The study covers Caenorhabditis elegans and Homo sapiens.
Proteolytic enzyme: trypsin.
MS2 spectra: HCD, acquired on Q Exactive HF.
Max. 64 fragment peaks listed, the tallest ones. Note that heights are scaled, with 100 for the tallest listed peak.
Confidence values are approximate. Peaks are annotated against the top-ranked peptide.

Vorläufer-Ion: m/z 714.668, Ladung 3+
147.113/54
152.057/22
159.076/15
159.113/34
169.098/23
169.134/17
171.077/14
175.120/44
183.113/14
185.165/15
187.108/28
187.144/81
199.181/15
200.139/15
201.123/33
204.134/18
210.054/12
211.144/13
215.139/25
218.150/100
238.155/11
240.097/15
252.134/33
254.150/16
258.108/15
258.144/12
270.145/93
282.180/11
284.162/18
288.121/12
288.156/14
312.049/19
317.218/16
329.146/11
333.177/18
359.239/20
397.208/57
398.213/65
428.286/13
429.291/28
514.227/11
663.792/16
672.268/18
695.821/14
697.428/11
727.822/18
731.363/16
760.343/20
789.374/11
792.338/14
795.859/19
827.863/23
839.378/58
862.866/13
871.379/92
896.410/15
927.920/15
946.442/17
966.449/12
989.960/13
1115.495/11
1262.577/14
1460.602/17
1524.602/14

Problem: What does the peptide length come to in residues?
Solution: Its length is 19 residues.

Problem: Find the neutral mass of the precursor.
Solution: M = (m/z − 1.00728) × 3 = 2140.982 Da.

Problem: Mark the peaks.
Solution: 147.113 -> y1, 218.150 -> y2, 333.177 -> y3, 663.792 -> y11^2, 727.822 -> y12^2, 792.338 -> y13^2, 827.863 -> y14^2, 871.379 -> y15^2, 927.920 -> y16^2, 187.108 -> b2, 288.156 -> b3, 200.139 -> y2-H2O, 201.123 -> y2-NH3, 1262.577 -> y11-CH4SO, 695.821 -> y12-CH4SO^2, 760.343 -> y13-CH4SO^2, 795.859 -> y14-CH4SO^2, 839.378 -> y15-CH4SO^2, 862.866 -> y15-NH3^2, 169.098 -> b2-H2O, 270.145 -> b3-H2O, 896.410 -> b16-H2O^2, 159.113 -> a2, 159.076 -> int(SA), 187.144 -> int(TI-CO), 215.139 -> int(TI), 240.097 -> int(EQ-H2O), 258.108 -> int(EQ), 288.121 -> int(SAE), 329.146 -> int(AEQ)

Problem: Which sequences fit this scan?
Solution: VSTISAEQFNEM(+15.99)RGNEDAK (high, 99%)

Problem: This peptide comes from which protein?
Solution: La-related protein 1 (larp-1, D5MCN2, Caenorhabditis elegans), residues 858 to 876.

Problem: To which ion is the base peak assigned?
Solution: m/z 218.150 is y2: the last 2 residues (AK), charge 1+.

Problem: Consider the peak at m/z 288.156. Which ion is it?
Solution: m/z 288.156 is identified as b3, representing the first 3 residues (VST), charge 1+.

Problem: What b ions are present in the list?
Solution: b2 and b3.